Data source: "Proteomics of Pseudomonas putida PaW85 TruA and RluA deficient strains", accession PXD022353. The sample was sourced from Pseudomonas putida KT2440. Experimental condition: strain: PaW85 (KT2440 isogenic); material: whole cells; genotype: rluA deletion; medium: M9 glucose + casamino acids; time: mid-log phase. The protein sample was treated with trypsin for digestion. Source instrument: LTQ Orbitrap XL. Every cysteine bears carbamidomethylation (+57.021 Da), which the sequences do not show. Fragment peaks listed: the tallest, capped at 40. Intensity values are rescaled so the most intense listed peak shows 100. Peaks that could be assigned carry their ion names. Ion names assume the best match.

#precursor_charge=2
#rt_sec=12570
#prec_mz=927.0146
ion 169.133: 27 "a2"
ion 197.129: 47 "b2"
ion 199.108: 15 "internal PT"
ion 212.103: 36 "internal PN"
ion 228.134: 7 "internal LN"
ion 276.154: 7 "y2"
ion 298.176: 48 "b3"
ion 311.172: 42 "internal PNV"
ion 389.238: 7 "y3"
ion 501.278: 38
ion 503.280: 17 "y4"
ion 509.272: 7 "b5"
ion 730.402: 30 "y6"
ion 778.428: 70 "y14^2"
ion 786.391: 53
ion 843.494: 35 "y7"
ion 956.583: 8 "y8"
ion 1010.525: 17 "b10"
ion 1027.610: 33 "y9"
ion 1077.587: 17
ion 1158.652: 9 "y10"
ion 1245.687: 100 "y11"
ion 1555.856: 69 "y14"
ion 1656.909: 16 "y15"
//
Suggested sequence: VPTPNVSMAILNLNLEK
Conf.: very strong, 99%
Modified residues: none | Monoisotopic mass: 1852.0128 Da | Precursor mass error: +1.0 ppm | Matched intensity: 86% | Cleavages seen: 12 of 16 | Source protein: Glyceraldehyde-3-phosphate dehydrogenase (gapB, Q88KZ0) | Residues: 380-396